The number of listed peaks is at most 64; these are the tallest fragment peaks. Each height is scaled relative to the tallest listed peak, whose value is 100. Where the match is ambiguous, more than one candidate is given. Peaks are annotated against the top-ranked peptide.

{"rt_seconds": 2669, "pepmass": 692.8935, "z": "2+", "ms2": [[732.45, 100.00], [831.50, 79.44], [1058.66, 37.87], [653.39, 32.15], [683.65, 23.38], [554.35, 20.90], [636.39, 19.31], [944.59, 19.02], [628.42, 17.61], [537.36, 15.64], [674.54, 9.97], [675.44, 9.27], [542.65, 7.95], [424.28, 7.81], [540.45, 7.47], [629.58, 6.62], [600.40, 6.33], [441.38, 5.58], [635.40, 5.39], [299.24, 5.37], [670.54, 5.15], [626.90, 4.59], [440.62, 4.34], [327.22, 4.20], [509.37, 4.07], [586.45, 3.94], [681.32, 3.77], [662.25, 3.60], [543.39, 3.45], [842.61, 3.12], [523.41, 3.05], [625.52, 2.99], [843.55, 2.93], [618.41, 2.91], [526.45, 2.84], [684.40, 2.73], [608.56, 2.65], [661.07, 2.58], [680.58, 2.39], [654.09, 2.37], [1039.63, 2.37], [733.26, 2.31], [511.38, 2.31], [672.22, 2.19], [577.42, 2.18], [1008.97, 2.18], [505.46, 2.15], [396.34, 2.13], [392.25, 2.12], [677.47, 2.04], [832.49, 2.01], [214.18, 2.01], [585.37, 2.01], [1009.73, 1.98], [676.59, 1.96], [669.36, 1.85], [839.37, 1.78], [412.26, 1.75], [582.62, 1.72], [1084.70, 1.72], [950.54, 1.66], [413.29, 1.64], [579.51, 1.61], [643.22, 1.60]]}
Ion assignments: b3 214.18; a4 299.24; b4 327.22; b5-17 424.28; b5 441.38; a6 526.45; b6-17 537.36; b6 554.35; y12^2+ 586.45; y7-17 618.41; b7-17 636.39; b7 653.39; p-18^2+ 683.65; y8 732.45; y8 isotope 733.26; y9 831.50; y9 isotope 832.49; y10 944.59; b11 1039.63; y11 1058.66
Top hit: AAAINIVPTSTGAAK
Confidence in the match: confident, 99%
Mods: none | Molecular formula: C60H105N17O20 | Mass error: +0.2 ppm | Cleavages seen: 6 of 14 | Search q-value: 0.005 | Order taken from the database: P8-T11, G12-K15

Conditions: Experimental condition: organism: Lobaria pulmonaria; material: lichen thallus; extract: SDS-PAGE gel band tryptic digest. The digestion used trypsin. Instrument: LTQ Orbitrap Elite; fragmentation: CID. The fragment scans are low resolution (about ±0.5 m/z).